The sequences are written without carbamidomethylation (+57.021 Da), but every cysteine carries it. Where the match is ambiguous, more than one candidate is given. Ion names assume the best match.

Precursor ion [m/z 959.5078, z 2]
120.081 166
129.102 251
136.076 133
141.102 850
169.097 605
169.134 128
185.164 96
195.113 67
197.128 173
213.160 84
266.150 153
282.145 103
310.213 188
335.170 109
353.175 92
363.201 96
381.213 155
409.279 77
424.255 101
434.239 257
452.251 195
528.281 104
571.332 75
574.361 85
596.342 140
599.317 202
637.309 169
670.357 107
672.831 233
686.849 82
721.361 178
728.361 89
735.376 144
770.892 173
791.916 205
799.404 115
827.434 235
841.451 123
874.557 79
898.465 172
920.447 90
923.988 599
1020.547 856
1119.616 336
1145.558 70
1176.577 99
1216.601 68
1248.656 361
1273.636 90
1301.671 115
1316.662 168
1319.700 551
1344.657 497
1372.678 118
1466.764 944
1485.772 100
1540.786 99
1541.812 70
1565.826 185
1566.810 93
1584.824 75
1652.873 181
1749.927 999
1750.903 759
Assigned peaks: no ion series assigned
Ranked matches: no peptide assigned
Observed mass: 1917.001 Da

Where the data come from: The biological source of the sample is Homo sapiens. Recorded for this sample: material: frontal cortex; clinical group: Alzheimer's disease. Protein digestion was performed with Lys-N. MS instrument: Orbitrap Eclipse | fragmentation: HCD.